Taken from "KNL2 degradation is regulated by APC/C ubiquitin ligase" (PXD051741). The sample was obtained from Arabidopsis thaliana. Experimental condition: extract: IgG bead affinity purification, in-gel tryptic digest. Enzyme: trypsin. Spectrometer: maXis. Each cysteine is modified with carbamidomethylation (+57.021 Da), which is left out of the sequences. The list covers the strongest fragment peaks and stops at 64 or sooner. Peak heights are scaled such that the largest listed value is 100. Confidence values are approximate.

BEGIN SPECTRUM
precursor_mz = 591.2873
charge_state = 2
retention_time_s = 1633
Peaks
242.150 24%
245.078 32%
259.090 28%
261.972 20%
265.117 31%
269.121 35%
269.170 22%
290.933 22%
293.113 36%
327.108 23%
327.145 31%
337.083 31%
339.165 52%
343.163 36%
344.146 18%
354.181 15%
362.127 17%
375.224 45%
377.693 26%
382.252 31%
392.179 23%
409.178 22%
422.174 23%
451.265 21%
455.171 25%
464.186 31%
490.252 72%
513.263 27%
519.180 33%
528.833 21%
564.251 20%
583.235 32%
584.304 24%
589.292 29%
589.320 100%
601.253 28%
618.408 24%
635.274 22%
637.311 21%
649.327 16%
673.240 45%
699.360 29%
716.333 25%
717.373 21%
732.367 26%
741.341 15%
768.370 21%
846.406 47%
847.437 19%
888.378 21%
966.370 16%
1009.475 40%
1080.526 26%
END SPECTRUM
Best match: TAYEQVDEVK
Reliability: confident, 99%
Mods: none
Molecular formula: C51H80N12O20
Cleavages seen: 7 of 9
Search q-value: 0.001
Precursor neutral mass: 1180.560 Da
Order not shown by the fragments: E8-K10
Peak identities: 375.224 [y3]; 490.252 [y4]; 589.320 [y5]; 717.373 [y6]; 846.406 [y7]; 1009.475 [y8]; 1080.526 [y9]; 699.360 [y6-H2O]; 343.163 [internal QVD]; 344.146 [internal VDE]